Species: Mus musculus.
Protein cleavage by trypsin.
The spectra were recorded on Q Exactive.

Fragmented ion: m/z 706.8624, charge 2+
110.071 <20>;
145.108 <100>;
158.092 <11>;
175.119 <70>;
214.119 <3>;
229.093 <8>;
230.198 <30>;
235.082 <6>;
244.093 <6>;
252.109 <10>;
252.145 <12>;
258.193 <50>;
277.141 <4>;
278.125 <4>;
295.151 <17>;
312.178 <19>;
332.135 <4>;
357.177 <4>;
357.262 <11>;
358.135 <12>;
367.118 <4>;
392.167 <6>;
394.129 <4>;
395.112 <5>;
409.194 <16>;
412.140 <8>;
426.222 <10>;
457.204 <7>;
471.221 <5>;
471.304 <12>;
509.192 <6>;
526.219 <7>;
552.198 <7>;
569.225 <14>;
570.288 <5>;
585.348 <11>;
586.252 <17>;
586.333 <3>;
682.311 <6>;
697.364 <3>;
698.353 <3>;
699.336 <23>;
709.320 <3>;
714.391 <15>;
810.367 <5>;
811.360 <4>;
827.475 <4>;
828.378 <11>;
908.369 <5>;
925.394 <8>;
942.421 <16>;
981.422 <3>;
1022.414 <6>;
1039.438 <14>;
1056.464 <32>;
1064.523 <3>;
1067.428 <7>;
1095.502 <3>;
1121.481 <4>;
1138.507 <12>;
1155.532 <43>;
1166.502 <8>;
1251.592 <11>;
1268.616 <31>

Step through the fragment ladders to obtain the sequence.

In neutral form, the 2+ precursor at m/z 706.8624 has a mass of 1411.710 Da.

Stepping through the y ions from the C-terminus, beginning from water plus a proton (19.018):
y1 175.119: +156.101 = R
y2 312.178: +137.059 = H
y3 426.222: +114.044 = N
y4 586.252: +160.030 = C(+57.02)
y5 699.336: +113.084 = L/I
y6 828.378: +129.042 = E
y7 942.421: +114.043 = N
y8 1056.464: +114.043 = N
y9 1155.532: +99.068 = V
Taking the last y ion from MH+ leaves 257.19 = L/I with the terminal +144.10

Reading the b ions from the N-terminus, with a proton (1.007) as the start:
b1 258.193: +257.186 = L/I with the terminal +144.10
b2 357.262: +99.069 = V
b3 471.304: +114.042 = N
b4 585.348: +114.044 = N
b5 714.391: +129.043 = E
b6 827.475: +113.084 = L/I

matched_peptide = [+144.1021]-IVNNEIC[+57.0215]NHR; calculated_mass = 1411.711 Da. Note that the steps do not separate L from I.

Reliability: 99%
Peaks accounted for: 110.071 immonium H, 145.108 whole tag, 158.092 y1-NH3, 175.119 y1, 214.119 int(VN), 229.093 int(NN), 230.198 a1, 244.093 int(NE), 252.109 int(NH), 258.193 b1, 295.151 y2-NH3, 312.178 y2, 357.177 int(NEI), 357.262 b2, 358.135 int(NNE), 409.194 y3-NH3, 412.140 int(C[+57.0215]NH), 426.222 y3, 457.204 int(VNNE), 471.221 int(NNEI), 471.304 b3, 569.225 y4-NH3, 585.348 b4, 586.252 y4, 682.311 y5-NH3, 697.364 b5-NH3, 698.353 precursor-NH3++, 699.336 y5, 714.391 b5, 810.367 y6-H2O, 827.475 b6, 828.378 y6, 925.394 y7-NH3, 942.421 y7, 1039.438 y8-NH3, 1056.464 y8, 1138.507 y9-NH3, 1155.532 y9